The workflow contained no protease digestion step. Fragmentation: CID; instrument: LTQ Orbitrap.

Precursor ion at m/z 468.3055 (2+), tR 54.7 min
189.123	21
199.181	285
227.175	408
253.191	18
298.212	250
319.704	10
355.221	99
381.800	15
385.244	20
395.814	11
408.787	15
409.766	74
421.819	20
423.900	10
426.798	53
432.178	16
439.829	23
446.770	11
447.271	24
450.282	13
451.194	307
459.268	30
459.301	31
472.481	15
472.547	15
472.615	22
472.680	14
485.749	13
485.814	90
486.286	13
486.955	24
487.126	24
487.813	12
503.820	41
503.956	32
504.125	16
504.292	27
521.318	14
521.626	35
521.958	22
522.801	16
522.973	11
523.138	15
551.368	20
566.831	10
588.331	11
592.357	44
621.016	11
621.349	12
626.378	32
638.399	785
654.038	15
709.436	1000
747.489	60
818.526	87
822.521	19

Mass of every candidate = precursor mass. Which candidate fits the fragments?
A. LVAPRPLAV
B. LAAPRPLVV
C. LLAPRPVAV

The answer is C. Matches (b and y ions) = 5 for A, 3 for B and 13 for C.

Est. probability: 99%
Fragment matches: y2 at 189.123 | y4 at 385.244 | y6 at 638.399 | y6²⁺ at 319.704 | y7 at 709.436 | y7²⁺ at 355.221 | y8 at 822.521 | b2 at 227.175 | b3 at 298.212 | b5 at 551.368 | b7 at 747.489 | b8 at 818.526 | b8²⁺ at 409.766 | a2 at 199.181 | precursor-H2O²⁺ at 459.301 | internal PRPV at 450.282 | internal PRPVA at 521.318